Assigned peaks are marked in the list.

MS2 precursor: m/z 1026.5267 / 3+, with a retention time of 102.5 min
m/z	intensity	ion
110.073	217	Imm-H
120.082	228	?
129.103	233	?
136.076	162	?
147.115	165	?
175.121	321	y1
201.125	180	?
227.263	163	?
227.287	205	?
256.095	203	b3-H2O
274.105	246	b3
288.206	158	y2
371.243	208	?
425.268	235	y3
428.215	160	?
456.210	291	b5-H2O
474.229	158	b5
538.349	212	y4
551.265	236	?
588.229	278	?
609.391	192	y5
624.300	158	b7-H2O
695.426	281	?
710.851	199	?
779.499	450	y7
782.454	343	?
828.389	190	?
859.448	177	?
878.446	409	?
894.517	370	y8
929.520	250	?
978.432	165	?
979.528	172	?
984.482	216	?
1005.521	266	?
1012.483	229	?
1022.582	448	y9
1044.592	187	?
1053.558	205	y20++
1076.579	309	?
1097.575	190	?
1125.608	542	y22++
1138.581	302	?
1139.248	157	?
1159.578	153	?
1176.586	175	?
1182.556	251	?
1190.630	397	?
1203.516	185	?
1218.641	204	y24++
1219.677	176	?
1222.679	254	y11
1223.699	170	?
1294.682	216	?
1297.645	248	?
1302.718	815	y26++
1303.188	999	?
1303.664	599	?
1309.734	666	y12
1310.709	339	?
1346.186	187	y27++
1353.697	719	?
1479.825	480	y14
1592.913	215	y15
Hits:
- EGSLSPASVGSD[Dehydrated]TLSDLGISSLQDGLALHIR - 30%
- EGSLSPASVGSDTLSD[Dehydrated]LGISSLQDGLALHIR - 30%
- EGSLSPASVGSDT[Dehydrated]LSDLGISSLQDGLALHIR - 15%
- EGSLSPASVGSDTLS[Dehydrated]DLGISSLQDGLALHIR - 10%
Protein: Acetyl-CoA carboxylase 1 (ACACA, Q13085)

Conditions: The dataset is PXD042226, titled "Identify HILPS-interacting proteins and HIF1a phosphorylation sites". Sample source (organism): Homo sapiens. Recorded for this sample: material: RNA pull-down eluate; treatment: bait: biotinylated sense HILPS RNA. Protein digestion was performed with trypsin. Peptides were fragmented with HCD and the spectra were recorded on Q Exactive.